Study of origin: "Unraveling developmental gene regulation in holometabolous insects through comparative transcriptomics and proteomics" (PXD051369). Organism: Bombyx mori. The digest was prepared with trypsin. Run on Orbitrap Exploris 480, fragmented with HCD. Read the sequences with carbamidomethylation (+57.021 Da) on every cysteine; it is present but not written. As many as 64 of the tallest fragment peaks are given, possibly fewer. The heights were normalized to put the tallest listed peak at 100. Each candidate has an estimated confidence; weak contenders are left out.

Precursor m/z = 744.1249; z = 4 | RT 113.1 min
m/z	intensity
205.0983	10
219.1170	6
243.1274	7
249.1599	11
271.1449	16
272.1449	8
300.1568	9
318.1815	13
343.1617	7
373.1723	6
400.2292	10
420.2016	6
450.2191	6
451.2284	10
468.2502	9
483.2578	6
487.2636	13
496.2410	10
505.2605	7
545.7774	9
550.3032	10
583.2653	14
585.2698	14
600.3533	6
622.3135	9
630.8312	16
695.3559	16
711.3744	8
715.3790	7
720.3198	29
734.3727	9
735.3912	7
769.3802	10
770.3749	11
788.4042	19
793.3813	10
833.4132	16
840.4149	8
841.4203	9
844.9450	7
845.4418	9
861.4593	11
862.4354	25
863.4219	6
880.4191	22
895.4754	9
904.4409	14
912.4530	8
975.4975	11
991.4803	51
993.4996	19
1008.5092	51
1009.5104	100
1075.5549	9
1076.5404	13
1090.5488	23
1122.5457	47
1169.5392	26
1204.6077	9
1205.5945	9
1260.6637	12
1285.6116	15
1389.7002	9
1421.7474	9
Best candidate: LAEHVGADSLEYLSVEGLVSAIHYNMR [near certain]
Calculated mass: 2972.4702 Da
Precursor mass error: +0.1 ppm
Explained intensity: 48%
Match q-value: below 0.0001
Neutral mass: 2972.470 Da
Residues the ladder does not order: L1-H4, G6-D8, S14-V15, G17-L18, N25-R27
Assigned peaks:
205.0983	10	none
219.1170	6	none
243.1274	7	none
249.1599	11	none
271.1449	16	none
272.1449	8	none
300.1568	9	internal EGL
318.1815	13	none
343.1617	7	internal VGAD
373.1723	6	internal SVEG
400.2292	10	none
420.2016	6	y3
450.2191	6	none
451.2284	10	b4
468.2502	9	none
483.2578	6	none
487.2636	13	none
496.2410	10	y8++
505.2605	7	none
545.7774	9	y9++
550.3032	10	b5
583.2653	14	y4
585.2698	14	none
600.3533	6	none
622.3135	9	y11-NH3++
630.8312	16	y11++
695.3559	16	y12++
711.3744	8	none
715.3790	7	none
720.3198	29	y5
734.3727	9	b14-H2O++
735.3912	7	none
769.3802	10	none
770.3749	11	none
788.4042	19	y14++
793.3813	10	b8
833.4132	16	y6
840.4149	8	none
841.4203	9	none
844.9450	7	y15++
845.4418	9	y15++ iso1
861.4593	11	none
862.4354	25	none
863.4219	6	none
880.4191	22	b9
895.4754	9	none
904.4409	14	y7
912.4530	8	none
975.4975	11	b10-H2O
991.4803	51	y8
993.4996	19	b10
1008.5092	51	none
1009.5104	100	none
1075.5549	9	none
1076.5404	13	none
1090.5488	23	y9
1122.5457	47	b11
1169.5392	26	none
1204.6077	9	none
1205.5945	9	none
1260.6637	12	y11
1285.6116	15	b12
1389.7002	9	y12
1421.7474	9	none